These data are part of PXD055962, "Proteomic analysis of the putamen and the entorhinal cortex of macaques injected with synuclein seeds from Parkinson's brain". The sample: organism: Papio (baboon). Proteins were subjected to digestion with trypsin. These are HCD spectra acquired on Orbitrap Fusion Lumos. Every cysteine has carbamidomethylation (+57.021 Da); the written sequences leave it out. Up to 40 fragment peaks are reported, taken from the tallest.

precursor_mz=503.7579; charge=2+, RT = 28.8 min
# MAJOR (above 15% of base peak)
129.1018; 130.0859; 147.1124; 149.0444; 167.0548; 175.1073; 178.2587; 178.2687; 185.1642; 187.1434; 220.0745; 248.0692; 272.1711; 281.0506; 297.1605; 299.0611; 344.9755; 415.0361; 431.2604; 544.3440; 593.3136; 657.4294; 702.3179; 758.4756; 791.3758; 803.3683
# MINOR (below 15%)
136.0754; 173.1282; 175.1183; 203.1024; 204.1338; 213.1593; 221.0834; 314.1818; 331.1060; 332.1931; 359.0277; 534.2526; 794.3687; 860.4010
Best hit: YLHNFQGK
Estimated confidence: 95%
Chemical formula: C47H67N13O12
Monoisotopic mass: 1005.5032 Da
Precursor mass error: -2.0 ppm
Cleavages seen: 4 of 7
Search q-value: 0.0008
Residues whose order the peaks leave open: Y1-H3, N4-F5
Fragment assignments: 129.1018 y1-H2O+, 297.1605 y5++, 147.1124 y1+, 593.3136 y5+, 803.3683 b6+, 130.0859 y1-NH3+, 860.4010 b7+, 332.1931 y3+, 204.1338 y2+, 314.1818 y3-H2O+, 136.0754 imm. Y
Apparently also in the isolation window: CSTILVQGK/2 at m/z 503.27, with 248.0692 b2+, 431.2604 y4+, 544.3440 y5+, 657.4294 y6+, 758.4756 y7+